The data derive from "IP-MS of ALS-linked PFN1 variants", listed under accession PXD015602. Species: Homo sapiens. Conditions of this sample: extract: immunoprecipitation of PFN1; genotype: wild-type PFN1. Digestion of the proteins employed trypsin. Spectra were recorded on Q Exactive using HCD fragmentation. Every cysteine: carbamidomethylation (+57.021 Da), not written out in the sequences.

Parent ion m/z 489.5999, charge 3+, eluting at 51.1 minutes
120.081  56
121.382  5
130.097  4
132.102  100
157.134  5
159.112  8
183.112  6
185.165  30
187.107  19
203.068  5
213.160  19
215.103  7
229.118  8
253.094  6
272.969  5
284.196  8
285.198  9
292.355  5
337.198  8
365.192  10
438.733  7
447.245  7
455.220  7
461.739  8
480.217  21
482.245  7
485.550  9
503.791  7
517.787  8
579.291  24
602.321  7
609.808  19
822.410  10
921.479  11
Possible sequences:
1. GAVHDVKDVLDSVL - 99%
Modified residues: none; Intensity explained: 60%; From protein: Dermcidin (DCD, P81605); Observed mass: 1465.778 Da
What each peak is:
- 132.102: y1
- 579.291: b6
- 480.217: b5
- 213.160: y2-H2O
- 609.808: b12-H2O²⁺
- 187.107: internal SV
- 921.479: b9
- 822.410: b8
- 365.192: b4
- 337.198: a4
- 159.112: internal SV-CO
- 229.118: internal LD
- 517.787: b10²⁺
- 215.103: internal DV
- 253.094: internal HD
- 203.068: internal DS